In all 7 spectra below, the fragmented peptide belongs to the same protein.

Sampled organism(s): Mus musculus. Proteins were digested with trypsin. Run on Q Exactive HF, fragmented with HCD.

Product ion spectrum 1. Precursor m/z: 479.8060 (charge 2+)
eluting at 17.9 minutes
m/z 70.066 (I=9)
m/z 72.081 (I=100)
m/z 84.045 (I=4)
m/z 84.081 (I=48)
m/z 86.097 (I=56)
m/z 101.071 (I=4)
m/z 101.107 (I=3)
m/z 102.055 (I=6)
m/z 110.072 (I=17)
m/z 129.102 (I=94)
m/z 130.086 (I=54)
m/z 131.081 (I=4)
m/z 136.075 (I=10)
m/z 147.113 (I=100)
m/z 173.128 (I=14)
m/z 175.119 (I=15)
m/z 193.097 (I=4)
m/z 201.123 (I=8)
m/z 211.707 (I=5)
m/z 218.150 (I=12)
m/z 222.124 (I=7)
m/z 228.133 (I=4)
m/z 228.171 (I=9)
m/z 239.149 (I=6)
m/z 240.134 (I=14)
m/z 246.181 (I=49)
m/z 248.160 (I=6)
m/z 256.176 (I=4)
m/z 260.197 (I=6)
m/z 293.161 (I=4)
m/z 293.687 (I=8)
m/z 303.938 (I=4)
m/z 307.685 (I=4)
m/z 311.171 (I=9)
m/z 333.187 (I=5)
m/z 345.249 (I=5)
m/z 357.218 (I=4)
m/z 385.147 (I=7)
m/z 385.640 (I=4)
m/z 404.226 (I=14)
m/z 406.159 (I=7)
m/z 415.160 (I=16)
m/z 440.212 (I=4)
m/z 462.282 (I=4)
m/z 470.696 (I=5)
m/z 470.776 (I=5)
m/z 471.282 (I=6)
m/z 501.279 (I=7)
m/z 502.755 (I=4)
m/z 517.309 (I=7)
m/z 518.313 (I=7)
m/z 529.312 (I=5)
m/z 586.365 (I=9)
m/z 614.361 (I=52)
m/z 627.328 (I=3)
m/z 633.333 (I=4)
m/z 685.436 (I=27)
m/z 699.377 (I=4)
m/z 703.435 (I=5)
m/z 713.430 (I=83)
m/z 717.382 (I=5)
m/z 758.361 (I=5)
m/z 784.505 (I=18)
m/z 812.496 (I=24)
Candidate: VRGTSLVVK
Confidence: very high, 98%
Interpreted peaks:
ion	m/z
immonium V	72.081
immonium K-NH3	84.081
immonium L/I	86.097
immonium K	101.107
y1-H2O	129.102
y1-NH3	130.086
y1	147.113
int SL-CO	173.128
int SL	201.123
y2-H2O	228.171
b2-NH3	239.149
y2	246.181
b2	256.176
b6^2	307.685
y3	345.249
b7^2	357.218
b5	501.279
a6	586.365
b6	614.361
a7	685.436
y7	703.435
b7	713.430
a8	784.505
b8	812.496

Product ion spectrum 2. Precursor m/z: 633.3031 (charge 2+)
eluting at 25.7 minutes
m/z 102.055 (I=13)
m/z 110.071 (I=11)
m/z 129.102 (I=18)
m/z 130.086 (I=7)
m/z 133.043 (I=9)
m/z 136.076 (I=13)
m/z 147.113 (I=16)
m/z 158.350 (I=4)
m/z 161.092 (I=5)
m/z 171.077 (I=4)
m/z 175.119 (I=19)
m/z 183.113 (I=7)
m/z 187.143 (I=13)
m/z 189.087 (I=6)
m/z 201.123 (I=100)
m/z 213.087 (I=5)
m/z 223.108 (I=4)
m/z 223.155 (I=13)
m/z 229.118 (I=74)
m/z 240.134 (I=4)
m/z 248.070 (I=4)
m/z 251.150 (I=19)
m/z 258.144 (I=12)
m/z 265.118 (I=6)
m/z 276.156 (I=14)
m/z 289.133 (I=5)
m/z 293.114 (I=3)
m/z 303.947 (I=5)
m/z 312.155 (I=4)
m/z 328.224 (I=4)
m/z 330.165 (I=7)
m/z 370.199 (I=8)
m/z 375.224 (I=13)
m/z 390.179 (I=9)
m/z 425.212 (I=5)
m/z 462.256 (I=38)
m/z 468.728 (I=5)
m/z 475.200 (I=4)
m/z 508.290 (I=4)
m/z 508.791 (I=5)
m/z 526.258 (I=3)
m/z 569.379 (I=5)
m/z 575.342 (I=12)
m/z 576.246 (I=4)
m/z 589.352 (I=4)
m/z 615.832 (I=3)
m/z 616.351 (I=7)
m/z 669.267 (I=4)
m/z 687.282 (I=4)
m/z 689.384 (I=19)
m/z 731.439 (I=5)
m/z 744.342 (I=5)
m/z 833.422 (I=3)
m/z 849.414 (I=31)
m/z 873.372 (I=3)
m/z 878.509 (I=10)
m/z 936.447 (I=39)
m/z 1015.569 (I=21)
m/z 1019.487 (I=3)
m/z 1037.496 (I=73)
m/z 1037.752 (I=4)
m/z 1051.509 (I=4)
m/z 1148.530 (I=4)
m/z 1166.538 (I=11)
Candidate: VETSC(cam)NLSVEK
Confidence: very high, 99%
Interpreted peaks:
ion	m/z
immonium E	102.055
y1-H2O	129.102
y1-NH3	130.086
immonium C(cam)	133.043
y1	147.113
int TS-CO	161.092
int TS-H2O	171.077
int TS	189.087
a2	201.123
b2	229.118
int SC(cam)	248.070
y2-H2O	258.144
y2	276.156
b3-H2O	312.155
b3	330.165
y3	375.224
y7^2	425.212
y4	462.256
y8^2	468.728
int SC(cam)NL	475.200
y5	575.342
y6	689.384
y7	849.414
b8-H2O	873.372
y8	936.447
y9-H2O	1019.487
y9	1037.496
y10-H2O	1148.530
y10	1166.538

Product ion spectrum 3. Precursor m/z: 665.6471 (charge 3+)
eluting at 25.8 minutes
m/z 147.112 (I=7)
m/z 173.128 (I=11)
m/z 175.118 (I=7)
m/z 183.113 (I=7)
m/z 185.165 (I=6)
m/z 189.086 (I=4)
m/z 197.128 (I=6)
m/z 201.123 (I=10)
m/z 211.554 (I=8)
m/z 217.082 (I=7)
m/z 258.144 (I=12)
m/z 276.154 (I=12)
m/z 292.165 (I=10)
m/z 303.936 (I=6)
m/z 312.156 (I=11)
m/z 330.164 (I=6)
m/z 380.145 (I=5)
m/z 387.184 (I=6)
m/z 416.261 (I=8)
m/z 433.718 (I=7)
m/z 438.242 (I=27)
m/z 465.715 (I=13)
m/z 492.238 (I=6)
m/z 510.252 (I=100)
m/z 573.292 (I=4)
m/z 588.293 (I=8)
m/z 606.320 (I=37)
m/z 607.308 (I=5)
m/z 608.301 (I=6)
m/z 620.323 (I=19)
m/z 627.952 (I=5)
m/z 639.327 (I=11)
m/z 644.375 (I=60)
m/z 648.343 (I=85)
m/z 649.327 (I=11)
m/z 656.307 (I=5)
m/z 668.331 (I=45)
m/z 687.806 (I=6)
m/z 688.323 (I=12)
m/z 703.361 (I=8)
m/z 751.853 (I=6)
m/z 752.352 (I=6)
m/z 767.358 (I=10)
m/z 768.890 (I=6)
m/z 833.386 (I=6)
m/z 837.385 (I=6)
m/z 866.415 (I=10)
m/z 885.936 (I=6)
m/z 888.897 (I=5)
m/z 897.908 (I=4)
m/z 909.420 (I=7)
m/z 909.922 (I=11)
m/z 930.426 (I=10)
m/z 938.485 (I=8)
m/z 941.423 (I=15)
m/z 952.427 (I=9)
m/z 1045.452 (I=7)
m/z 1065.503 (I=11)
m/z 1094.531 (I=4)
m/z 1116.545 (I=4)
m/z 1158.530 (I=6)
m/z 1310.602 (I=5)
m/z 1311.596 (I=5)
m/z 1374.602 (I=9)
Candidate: LSEYKSELDYM(ox)SKEEK
Confidence: very high, 99%
Interpreted peaks:
ion	m/z
y1	147.112
a2	173.128
b2-H2O	183.113
b2	201.123
y2-H2O	258.144
y2	276.154
b3-H2O	312.156
b3	330.164
int SEY	380.145
y3-H2O	387.184
y7-CH4SO^2	433.718
y7^2	465.715
y5	620.323
y15^3	627.952
y11^2	687.806
y6-CH4SO	703.361
y12^2	751.853
y12^2 isotope	752.352
y6	767.358
y13^2	833.386
y14-H2O^2	888.897
y14^2	897.908
y15-CH4SO^2	909.420
y15-CH4SO^2 isotope	909.922
y7	930.426
y15^2	941.423
y8	1045.452
b9	1065.503
y9-CH4SO	1094.531
y9	1158.530
y11-CH4SO	1310.602
y11-CH4SO isotope	1311.596
y11	1374.602

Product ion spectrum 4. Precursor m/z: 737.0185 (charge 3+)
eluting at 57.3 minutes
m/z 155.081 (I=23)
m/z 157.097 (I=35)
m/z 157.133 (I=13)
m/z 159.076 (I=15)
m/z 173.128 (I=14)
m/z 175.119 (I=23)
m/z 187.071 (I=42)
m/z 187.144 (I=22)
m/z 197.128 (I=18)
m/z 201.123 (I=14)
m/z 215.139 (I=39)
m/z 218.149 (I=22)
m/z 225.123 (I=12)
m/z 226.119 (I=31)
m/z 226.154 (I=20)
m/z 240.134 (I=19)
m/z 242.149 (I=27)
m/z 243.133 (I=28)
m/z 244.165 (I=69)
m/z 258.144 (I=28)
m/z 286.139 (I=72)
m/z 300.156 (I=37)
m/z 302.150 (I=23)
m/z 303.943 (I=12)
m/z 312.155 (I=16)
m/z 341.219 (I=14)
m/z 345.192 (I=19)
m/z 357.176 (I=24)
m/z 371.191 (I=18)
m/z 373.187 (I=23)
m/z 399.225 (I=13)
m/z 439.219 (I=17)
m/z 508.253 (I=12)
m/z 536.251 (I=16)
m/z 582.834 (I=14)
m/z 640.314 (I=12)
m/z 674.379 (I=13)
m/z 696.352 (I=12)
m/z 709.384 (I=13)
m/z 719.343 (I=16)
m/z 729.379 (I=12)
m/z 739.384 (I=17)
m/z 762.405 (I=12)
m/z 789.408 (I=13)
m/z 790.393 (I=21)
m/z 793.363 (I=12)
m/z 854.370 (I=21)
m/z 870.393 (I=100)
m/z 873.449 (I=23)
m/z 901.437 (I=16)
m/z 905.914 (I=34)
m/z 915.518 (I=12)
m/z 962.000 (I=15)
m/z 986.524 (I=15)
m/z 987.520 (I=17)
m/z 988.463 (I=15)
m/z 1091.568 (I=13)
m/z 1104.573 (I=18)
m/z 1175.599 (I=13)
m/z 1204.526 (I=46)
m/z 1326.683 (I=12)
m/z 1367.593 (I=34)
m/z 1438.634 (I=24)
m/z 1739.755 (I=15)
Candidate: VGEIAPGFAYSEYEKEYEK
Confidence: very high, 99%
Interpreted peaks:
ion	m/z
b2	157.097
int APG	226.119
a3	258.144
b3	286.139
int GEI	300.156
int PGF	302.150
int GEIA	371.191
int APGF	373.187
b4	399.225
y3	439.219
int PGFAY	536.251
y5	696.352
y12^2	793.363
y14^2	870.393
y15^2	905.914
y7	988.463
y9	1204.526
y10	1367.593
y11	1438.634
y14	1739.755

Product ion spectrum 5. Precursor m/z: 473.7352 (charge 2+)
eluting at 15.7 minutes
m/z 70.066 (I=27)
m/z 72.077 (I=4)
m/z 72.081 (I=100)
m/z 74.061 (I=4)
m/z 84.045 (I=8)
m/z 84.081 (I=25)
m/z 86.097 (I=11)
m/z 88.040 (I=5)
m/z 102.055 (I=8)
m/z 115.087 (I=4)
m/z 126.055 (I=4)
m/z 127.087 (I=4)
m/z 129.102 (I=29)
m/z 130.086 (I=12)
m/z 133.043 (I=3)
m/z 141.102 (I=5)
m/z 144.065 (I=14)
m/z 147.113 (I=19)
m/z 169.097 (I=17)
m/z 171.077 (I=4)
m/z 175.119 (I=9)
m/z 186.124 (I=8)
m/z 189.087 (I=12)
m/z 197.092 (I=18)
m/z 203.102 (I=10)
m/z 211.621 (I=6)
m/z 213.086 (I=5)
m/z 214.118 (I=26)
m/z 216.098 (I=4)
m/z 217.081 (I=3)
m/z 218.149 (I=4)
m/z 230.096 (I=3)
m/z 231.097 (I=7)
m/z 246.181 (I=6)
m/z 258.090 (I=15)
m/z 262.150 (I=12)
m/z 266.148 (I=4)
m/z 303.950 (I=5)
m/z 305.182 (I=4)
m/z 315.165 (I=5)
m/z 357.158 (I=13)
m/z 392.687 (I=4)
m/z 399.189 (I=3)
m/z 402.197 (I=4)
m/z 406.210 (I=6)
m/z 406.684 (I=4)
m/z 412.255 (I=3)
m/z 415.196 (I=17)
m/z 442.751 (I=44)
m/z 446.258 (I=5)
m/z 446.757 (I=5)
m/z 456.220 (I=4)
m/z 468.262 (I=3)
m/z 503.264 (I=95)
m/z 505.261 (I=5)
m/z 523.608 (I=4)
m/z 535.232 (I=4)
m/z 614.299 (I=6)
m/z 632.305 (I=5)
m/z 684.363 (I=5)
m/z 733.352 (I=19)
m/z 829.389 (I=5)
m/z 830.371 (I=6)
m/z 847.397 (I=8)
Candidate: VNTEPC(cam)VK
Confidence: very high, 99%
Interpreted peaks:
ion	m/z
immonium P	70.066
immonium V	72.081
immonium T	74.061
immonium E-H2O	84.045
immonium K-NH3	84.081
immonium E	102.055
y1-H2O	129.102
y1-NH3	130.086
immonium C(cam)	133.043
y1	147.113
a2	186.124
b2-NH3	197.092
int TE-CO	203.102
int TE-H2O	213.086
b2	214.118
int NT	216.098
int PC(cam)-CO	230.096
int TE	231.097
y2	246.181
int PC(cam)	258.090
b3	315.165
int PC(cam)V	357.158
y3	406.210
y7-H2O^2	415.196
y4	503.264
y5-H2O	614.299
y5	632.305
y6	733.352
y7-H2O	829.389
y7-NH3	830.371
y7	847.397

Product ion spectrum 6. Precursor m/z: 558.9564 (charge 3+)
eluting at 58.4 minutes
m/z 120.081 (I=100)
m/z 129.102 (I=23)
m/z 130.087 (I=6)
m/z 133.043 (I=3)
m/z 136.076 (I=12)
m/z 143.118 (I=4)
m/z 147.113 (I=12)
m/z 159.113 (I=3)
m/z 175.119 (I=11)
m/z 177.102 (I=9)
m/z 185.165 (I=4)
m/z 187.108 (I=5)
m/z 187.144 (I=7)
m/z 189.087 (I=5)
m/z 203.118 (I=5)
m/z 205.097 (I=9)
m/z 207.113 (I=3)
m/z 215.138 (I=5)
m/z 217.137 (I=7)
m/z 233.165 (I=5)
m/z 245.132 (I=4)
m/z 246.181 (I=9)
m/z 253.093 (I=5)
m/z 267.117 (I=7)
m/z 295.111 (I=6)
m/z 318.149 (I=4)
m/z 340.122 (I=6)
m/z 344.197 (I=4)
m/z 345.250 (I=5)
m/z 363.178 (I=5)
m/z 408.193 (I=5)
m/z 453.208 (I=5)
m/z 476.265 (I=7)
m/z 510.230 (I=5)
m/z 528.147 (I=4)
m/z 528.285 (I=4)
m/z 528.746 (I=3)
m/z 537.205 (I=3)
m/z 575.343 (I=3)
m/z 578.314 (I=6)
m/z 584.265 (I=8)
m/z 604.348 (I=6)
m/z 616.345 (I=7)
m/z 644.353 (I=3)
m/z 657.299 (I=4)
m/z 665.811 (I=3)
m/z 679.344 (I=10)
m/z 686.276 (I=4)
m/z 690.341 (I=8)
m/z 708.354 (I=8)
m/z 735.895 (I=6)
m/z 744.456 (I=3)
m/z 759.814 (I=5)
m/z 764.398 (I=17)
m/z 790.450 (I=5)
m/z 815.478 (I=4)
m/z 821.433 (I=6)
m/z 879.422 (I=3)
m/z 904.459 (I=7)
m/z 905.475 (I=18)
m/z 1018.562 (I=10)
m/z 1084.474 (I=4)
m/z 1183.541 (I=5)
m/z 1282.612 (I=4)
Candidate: FGISDHIDSVC(cam)VVVK
Confidence: very high, 99%
Interpreted peaks:
ion	m/z
immonium F	120.081
y1-H2O	129.102
y1-NH3	130.087
immonium C(cam)	133.043
y1	147.113
int SV-CO	159.113
a2	177.102
int SV	187.108
b2	205.097
y2	246.181
int DH	253.093
y3	345.250
int ISDH	453.208
y10^2	578.314
y5	604.348
b6	657.299
b12^2	665.811
y12^2	679.344
y14^2	764.398
y7	790.450
y8	905.475
y9	1018.562

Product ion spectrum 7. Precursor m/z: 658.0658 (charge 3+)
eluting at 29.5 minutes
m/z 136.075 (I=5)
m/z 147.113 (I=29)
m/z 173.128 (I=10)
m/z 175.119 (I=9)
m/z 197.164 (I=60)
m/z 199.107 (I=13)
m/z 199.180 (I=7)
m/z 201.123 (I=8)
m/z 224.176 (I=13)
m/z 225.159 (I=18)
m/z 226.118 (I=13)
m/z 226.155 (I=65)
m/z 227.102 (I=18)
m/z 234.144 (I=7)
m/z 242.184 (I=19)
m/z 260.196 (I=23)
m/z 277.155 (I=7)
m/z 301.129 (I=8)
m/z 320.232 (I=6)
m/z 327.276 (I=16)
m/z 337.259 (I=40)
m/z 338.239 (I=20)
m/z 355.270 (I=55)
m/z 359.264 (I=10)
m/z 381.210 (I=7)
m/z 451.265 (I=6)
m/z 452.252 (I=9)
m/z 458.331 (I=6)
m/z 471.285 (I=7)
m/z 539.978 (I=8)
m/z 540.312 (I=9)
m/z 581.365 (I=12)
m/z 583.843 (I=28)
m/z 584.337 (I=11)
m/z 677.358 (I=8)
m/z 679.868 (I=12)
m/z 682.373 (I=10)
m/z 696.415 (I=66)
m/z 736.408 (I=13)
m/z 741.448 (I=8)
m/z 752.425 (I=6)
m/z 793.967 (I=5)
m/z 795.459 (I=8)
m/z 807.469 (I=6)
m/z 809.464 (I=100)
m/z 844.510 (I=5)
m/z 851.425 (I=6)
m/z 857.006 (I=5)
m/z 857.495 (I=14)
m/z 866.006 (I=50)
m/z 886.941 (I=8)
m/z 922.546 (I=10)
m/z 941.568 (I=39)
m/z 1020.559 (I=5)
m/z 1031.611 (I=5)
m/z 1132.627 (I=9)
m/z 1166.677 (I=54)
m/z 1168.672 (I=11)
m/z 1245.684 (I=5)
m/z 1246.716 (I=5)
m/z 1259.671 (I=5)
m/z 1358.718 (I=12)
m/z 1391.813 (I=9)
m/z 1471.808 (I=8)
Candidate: KLLPEPKPQPKEEVVLK
Confidence: very high, 99%
Interpreted peaks:
ion	m/z
y1	147.113
int PE-CO	199.107
b2-H2O	224.176
b2-NH3	225.159
int PQ	226.118
int PK	226.155
int PE	227.102
b2	242.184
y2	260.196
a3	327.276
b3-H2O	337.259
b3-NH3	338.239
b3	355.270
y3	359.264
int PKPQ	451.265
int PEPK	452.252
y4	458.331
y8^2	471.285
y14^3	539.978
y14^3 isotope	540.312
b5	581.365
y10^2	583.843
int PEPKPQ	677.358
int PKEEVV	682.373
y12^2	696.415
y13-NH3^2	752.425
b14^2	807.469
y14^2	809.464
y7	844.510
b15^2	857.006
y15-NH3^2	857.495
y15^2	866.006
y16^2	922.546
y8	941.568
b9	1031.611
y10	1166.677
y12	1391.813

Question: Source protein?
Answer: Titin (Ttn, A2ASS6).